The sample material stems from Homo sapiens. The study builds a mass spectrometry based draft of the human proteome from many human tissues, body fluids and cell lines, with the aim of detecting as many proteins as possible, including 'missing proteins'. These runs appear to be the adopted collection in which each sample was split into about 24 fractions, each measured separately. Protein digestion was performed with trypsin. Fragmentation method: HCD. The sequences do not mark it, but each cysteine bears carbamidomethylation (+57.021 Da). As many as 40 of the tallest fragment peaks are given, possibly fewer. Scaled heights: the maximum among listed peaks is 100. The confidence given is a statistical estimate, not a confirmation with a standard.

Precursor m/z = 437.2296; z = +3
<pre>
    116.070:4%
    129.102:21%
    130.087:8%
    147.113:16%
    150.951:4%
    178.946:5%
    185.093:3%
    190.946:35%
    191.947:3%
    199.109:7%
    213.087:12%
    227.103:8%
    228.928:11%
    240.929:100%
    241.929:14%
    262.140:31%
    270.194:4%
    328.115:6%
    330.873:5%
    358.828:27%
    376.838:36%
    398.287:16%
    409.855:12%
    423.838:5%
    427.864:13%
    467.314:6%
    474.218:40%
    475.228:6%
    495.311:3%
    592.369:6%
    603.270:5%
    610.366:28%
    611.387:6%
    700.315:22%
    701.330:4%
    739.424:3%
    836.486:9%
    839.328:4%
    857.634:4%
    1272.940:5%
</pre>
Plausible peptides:
- RLKPDPEPDDK, probability 99%
Modifications: none; Explained intensity: 35%; Neutral mass: 1308.667 Da; Stretches of unproven order: R1-L2, P4-D5, P6-E7, P8-D9
Fragment annotation: 129.102 [y1-H2O+], 130.087 [y1-NH3+], 147.113 [y1+], 262.140 [y2+], 270.194 [b2+], 328.115 [int(PDD)], 398.287 [b3+], 474.218 [y4+], 610.366 [b5+], 700.315 [y6+]